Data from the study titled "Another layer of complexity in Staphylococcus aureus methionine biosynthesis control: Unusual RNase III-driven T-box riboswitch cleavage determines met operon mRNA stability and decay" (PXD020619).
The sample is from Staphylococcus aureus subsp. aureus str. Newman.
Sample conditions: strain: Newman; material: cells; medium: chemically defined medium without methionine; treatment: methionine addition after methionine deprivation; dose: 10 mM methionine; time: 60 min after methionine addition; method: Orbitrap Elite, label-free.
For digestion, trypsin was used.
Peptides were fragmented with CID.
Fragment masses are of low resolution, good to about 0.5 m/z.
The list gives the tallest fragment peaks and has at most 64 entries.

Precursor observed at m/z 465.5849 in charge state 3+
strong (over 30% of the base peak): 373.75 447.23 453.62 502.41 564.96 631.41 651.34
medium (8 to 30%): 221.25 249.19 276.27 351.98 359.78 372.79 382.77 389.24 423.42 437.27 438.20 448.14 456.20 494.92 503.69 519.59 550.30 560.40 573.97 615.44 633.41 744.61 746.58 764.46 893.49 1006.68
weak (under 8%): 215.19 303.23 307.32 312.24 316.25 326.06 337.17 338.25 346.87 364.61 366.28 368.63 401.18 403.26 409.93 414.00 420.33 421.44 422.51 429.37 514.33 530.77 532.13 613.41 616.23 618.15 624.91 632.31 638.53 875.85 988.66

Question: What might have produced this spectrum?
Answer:
1) TFTAETLELLEK [99%]

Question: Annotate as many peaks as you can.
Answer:
| m/z | ion |
|---|---|
| 221.25 | a2 |
| 249.19 | b2 |
| 276.27 | y2 |
| 316.25 | y5²⁺ |
| 372.79 | y6²⁺ |
| 373.75 | b7-H2O²⁺ |
| 382.77 | b7²⁺ |
| 389.24 | y3 |
| 403.26 | b4-H2O |
| 423.42 | y7²⁺ |
| 447.23 | b8²⁺ |
| 494.92 | b9-H2O²⁺ |
| 502.41 | y4 |
| 503.69 | b9²⁺ |
| 550.30 | b5 |
| 560.40 | b10²⁺ |
| 564.96 | y10-H2O²⁺ |
| 573.97 | y10²⁺ |
| 613.41 | y5-H2O |
| 624.91 | b11²⁺ |
| 631.41 | y5 |
| 632.31 | y5 M+1 |
| 651.34 | b6 |
| 744.61 | y6 |
| 764.46 | b7 |
| 893.49 | b8 |
| 1006.68 | b9 |

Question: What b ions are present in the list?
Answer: b2, b5, b6, b7, b8, b9, b10 and b11.